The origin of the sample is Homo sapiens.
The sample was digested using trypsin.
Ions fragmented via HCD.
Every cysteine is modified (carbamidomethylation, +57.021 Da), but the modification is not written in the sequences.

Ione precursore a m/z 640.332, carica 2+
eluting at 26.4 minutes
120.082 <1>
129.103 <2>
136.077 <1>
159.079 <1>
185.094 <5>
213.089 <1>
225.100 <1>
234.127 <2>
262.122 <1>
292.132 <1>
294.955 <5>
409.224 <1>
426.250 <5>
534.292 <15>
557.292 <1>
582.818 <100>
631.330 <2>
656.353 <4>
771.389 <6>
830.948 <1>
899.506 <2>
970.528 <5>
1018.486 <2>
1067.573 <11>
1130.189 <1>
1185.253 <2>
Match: DPPAKDVMPGPR
Reliability: confident, 99%
Chemical formula: C55H90N16O17S | Share of listed intensity explained: 84% | Bond coverage: 6 of 11 | Source protein: Adhesion G protein-coupled receptor E5 (ADGRE5, P48960) | Species: Homo sapiens | Neutral mass: 1278.649 Da
Annotation: 582.818 = y11++ | 534.292 = y10++ | 1067.573 = y10 | 771.389 = y7 | 970.528 = y9 | 426.250 = y4 | 185.094 = a2 | 631.330 = precursor-H2O++ | 557.292 = y5 | 409.224 = y4-NH3 | 213.089 = b2 | 292.132 = b3-H2O